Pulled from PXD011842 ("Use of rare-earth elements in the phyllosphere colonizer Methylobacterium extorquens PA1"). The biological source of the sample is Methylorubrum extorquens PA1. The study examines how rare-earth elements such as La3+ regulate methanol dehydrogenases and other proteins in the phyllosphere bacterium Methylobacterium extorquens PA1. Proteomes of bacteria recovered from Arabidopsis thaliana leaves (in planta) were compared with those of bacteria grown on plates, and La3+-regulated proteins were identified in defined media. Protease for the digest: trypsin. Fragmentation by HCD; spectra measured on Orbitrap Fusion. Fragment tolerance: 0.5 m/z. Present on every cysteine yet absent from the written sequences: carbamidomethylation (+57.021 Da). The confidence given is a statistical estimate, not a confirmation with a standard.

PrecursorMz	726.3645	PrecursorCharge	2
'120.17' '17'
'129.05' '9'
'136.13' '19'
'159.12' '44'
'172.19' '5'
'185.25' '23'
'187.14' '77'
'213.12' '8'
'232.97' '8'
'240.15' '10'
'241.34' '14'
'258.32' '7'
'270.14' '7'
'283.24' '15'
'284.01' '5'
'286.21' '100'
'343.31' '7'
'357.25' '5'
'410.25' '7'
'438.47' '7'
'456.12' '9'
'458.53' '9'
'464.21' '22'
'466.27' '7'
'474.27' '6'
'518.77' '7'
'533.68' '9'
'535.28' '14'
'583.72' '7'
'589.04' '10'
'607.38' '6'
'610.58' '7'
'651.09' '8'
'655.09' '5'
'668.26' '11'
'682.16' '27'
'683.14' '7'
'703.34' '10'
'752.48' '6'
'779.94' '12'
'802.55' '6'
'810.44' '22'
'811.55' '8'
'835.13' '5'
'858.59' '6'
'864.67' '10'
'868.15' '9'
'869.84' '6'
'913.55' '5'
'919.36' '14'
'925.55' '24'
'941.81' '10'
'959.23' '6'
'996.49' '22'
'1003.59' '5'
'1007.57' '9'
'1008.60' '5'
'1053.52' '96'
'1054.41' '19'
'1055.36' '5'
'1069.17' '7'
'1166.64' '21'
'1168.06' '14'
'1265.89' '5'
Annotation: 120.17 imm. F, 129.05 y1-H2O, 159.12 a2, 187.14 b2, 286.21 b3, 464.21 y4, 535.28 y5, 583.72 y12^2+, 752.48 b9-H2O, 810.44 y8, 811.55 y8 M+1, 925.55 y9, 996.49 y10, 1053.52 y11, 1054.41 y11 M+1, 1166.64 y12
Shortlist: {"SVVLGADGAFAGMEK": 0.99}
Molecular formula: C63H102N16O21S
Cleavages seen: 8 of 14
Taxon: Methylorubrum extorquens
Measured neutral mass: 1450.714 Da